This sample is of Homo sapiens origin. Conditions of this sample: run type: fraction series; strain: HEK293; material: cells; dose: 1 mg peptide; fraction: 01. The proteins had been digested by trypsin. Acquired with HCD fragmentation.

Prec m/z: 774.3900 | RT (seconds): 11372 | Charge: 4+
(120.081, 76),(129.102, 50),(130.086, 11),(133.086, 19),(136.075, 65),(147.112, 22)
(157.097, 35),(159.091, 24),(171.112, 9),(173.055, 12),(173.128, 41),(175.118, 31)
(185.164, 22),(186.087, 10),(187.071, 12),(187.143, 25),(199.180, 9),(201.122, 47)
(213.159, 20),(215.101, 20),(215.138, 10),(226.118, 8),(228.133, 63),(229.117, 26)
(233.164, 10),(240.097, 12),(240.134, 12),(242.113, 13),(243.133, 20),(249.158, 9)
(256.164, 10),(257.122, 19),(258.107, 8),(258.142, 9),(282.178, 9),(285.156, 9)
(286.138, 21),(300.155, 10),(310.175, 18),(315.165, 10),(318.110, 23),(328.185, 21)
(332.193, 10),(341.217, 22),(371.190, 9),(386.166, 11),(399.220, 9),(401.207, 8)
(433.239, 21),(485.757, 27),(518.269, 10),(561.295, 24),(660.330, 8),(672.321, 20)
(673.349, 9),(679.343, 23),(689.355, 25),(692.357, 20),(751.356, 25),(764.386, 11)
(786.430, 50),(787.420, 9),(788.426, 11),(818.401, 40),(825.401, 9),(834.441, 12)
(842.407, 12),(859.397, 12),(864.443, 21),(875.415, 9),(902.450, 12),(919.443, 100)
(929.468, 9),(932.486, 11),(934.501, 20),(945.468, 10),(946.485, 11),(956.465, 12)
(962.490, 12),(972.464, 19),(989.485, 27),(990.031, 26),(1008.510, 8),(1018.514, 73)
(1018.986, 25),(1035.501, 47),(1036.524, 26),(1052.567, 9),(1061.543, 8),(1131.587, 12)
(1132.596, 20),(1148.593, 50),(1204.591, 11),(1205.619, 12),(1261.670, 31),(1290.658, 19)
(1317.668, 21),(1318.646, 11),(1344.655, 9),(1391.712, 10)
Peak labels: 129.102: y1-H2O | 130.086: y1-NH3 | 147.112: y1 | 215.101: b2 | 258.142: y2-NH3 | 300.155: int(GEI) | 310.175: b3-H2O | 315.165: y3-NH3 | 318.110: int(MGE) | 328.185: b3 | 332.193: y3 | 371.190: int(IEQ) | 386.166: int(EQQ) | 399.220: int(GEIV) | 433.239: y4 | 561.295: y5 | 672.321: y6-NH3 | 689.355: y6 | 818.401: y7 | 919.443: y8 | 1018.514: y9 | 1035.501: b9 | 1131.587: y10 | 1148.593: b10 | 1261.670: b11 | 1317.668: y12
Possible identities: {"[Acetyl]-ATIEEIAHQIIEQQMGEIVTEQQTGQK": "99%"}
Modified residues: acetylation on the N-terminus | Molecular formula: C131H216N36O48S | Calculated monoisotopic mass: 3093.5288 Da | Organism: Homo sapiens | Observed mass: 3093.531 Da | Order not shown by the fragments: A1-T2, E4-Q9, E12-M15, G16-E17, G25-Q26